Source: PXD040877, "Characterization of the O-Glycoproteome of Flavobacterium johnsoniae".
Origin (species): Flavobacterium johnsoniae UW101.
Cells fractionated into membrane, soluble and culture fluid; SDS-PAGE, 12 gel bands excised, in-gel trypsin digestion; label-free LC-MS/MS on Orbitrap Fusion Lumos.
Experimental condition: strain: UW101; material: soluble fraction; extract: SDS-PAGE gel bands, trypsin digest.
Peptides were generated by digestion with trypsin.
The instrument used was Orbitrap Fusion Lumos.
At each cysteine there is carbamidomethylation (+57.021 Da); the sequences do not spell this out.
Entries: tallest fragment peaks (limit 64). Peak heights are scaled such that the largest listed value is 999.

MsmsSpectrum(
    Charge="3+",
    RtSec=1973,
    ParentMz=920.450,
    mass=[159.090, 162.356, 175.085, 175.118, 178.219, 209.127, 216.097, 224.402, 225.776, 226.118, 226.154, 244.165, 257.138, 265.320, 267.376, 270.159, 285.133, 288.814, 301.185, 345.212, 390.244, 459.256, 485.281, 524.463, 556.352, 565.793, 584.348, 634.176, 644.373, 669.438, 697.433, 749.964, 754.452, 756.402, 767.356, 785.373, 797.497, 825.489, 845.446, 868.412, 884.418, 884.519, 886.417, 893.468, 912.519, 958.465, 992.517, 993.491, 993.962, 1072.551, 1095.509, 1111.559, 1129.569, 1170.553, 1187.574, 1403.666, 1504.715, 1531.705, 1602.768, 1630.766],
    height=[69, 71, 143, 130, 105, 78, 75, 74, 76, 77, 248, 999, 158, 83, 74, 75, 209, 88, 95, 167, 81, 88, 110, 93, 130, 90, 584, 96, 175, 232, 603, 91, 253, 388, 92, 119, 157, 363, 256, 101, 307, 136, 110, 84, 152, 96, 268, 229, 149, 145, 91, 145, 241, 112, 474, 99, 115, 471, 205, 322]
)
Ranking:
  RNTIVIGASCDTNEVHFAW[Oxidation]LNTPK (70%)
  another sequence or form (30%)
Peak labels: 159.090 Imm-W | 216.097 internal-NT | 226.154 y2-H2O | 244.165 y2 | 257.138 internal-HF-CO | 285.133 internal-HF | 345.212 y3 | 459.256 y4 | 485.281 b4 | 556.352 a5 | 584.348 b5 | 669.438 a6 | 697.433 b6 | 754.452 b7 | 756.402 y6-H2O | 797.497 a8 | 825.489 b8 | 845.446 y7 | 884.418 b16++ | 912.519 b9 | 992.517 y8 | 1072.551 b10 | 1111.559 y9-H2O | 1129.569 y9 | 1170.553 b11-NH3 | 1187.574 b11 | 1531.705 b14 | 1630.766 b15